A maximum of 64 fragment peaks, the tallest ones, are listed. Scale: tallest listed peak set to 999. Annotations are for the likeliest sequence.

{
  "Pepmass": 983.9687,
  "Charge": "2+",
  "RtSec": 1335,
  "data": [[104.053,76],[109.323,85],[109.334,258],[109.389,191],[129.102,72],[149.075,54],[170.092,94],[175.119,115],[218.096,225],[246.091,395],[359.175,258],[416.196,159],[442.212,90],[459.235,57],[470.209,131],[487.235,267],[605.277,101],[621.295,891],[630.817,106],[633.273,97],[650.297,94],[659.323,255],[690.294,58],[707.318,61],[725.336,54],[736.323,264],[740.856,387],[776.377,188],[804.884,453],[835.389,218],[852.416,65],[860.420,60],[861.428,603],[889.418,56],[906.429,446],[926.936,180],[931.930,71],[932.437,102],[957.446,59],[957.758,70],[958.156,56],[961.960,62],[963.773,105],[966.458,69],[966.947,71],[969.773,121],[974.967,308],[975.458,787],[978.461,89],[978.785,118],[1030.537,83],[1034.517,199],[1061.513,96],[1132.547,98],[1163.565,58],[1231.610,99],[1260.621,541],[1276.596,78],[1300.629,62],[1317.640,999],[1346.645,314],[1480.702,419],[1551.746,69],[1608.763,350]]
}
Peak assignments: 175.119 = y1 +R, 621.295 = y6, 736.323 = y7 +D, 835.389 = y8 +V, 906.429 = y9 +A, 1034.517 = y10 +K, 1163.565 = y11 +E, 1260.621 = y12 +P, 630.817 = y12^2, 1317.640 = y13 +G, 659.323 = y13^2, 1480.702 = y14 +Y, 740.856 = y14^2, 1551.746 = y15 +A, 776.377 = y15^2, 1608.763 = y16 +G, 804.884 = y16^2, 861.428 = y17^2 +L, 926.936 = y18^2 +M, 246.091 = b2 +NM, 359.175 = b3 +L, 416.196 = b4 +G, 487.235 = b5 +A, 650.297 = b6 +Y, 707.318 = b7 +G, 1061.513 = b10 +PEK, 1132.547 = b11 +A, 1231.610 = b12 +V, 1346.645 = b13 +D, 852.416 = y17-H2O^2, 470.209 = b5-NH3, 633.273 = b6-NH3, 690.294 = b7-NH3, 218.096 = a2, 459.235 = a5, 974.967 = precursor-H2O^2, 975.458 = precursor-NH3^2, 104.053 = M immonium
Call: NMLGAYGPEKAVDGNTSSR (very high, 99%)
Chemical formula: C81H131N25O30S
Monoisotopic mass: 1965.9214 Da
From protein: Serine/threonine protein kinase (Amuc_0196, B2UM91)
Protein's organism: Akkermansia muciniphila
Neutral mass: 1965.923 Da

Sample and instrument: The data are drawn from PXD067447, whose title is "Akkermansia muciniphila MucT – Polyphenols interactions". The sample originates from Akkermansia muciniphila ATCC BAA-835. Sample conditions: strain: MucT (ATCC BAA-835); material: cells; medium: basal medium; treatment: vehicle control; time: 12 h. Digestion: trypsin. Spectra from Orbitrap Exploris 480, fragmentation method HCD.